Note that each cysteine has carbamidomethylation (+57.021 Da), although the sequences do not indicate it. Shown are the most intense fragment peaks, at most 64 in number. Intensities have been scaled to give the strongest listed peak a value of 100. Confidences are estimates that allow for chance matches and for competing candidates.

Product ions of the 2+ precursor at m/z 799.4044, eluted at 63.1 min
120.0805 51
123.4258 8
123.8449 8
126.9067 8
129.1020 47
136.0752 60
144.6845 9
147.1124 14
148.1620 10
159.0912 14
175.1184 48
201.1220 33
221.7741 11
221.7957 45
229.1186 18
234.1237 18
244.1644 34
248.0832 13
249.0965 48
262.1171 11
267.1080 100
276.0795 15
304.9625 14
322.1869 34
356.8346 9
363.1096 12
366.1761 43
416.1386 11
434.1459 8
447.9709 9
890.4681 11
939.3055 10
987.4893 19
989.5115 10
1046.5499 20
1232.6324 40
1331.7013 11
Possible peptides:
- EHVWGVLQPVYDR: fairly confident, 90%
Mods: none
Matched intensity: 45%
Cleavages seen: 5 of 12
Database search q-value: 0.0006
Organism: Mus musculus
Observed mass: 1596.794 Da
Order not shown by the fragments: E1-H2, W4-V6, L7-P9, V10-D12
Peak assignments: Imm-Y = 136.0752, Imm-W = 159.0912, y(1) = 175.1184, b(2)-H2O = 249.0965, b(2) = 267.1080, b(3) = 366.1761, y(7) = 890.4681, b(9) = 1046.5499, y(10) = 1232.6324, y(11) = 1331.7013

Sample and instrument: Derived from Mus musculus. The peptides result from digestion with trypsin. Data were collected with HCD fragmentation on Q Exactive HF.